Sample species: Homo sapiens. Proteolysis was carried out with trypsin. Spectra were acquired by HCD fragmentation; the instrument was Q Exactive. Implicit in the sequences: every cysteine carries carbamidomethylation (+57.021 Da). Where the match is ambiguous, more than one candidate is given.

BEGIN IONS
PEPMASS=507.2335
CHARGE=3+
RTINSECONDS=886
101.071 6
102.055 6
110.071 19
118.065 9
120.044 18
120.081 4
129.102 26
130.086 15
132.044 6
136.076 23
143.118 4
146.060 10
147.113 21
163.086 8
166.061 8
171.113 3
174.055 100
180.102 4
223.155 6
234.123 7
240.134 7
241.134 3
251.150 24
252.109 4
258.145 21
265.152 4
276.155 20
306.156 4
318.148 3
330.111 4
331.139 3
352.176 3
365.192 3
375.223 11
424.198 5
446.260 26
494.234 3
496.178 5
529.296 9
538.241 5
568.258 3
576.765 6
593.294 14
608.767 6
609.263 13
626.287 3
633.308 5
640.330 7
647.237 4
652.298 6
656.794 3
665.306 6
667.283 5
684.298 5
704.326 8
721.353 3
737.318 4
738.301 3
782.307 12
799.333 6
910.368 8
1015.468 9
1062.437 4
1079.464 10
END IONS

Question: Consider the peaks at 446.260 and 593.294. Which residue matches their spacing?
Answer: Spacing 147.034 -> methionine (M) with oxidation, residue mass 147.035.

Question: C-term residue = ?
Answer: Lysine, i.e. K.

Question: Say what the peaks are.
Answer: 101.071 is imm. Q, 102.055 is imm. E, 110.071 is imm. H, 129.102 is y(1)-H2O, 130.086 is y(1)-NH3, 147.113 is y(1), 163.086 is a(1), 258.145 is y(2)-H2O, 276.155 is y(2), 318.148 is int. M(+15.99)AV, 352.176 is y(6)-H2O^2, 365.192 is int. LHN, 375.223 is y(3), 446.260 is y(4), 494.234 is int. LHNE, 496.178 is int. HNED, 529.296 is y(5)-CH4SO, 538.241 is b(4)-NH3, 576.765 is y(10)-CH4SO^2, 593.294 is y(5), 608.767 is y(10)^2, 633.308 is y(11)-CH4SO^2, 656.794 is y(11)-NH3^2, 665.306 is y(11)^2, 667.283 is b(5)-NH3, 704.326 is y(6)-NH3, 721.353 is y(6), 782.307 is b(6)-NH3, 799.333 is b(6), 910.368 is b(7)-NH3, 1015.468 is y(9)-CH4SO, 1062.437 is y(9)-NH3, 1079.464 is y(9)

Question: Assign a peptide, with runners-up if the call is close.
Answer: W(+3.99)LHNEDQM(+15.99)AVEK, probability 90%

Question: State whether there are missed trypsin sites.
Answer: Missed cleavages: none.

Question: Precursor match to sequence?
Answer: theoretical_mz=507.2330; error=+0.9 ppm.

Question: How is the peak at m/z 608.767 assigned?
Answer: m/z 608.767 is labelled y(10)^2, which refers to the last 10 residues (HNEDQMAVEK), charge 2+.

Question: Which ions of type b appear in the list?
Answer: b6.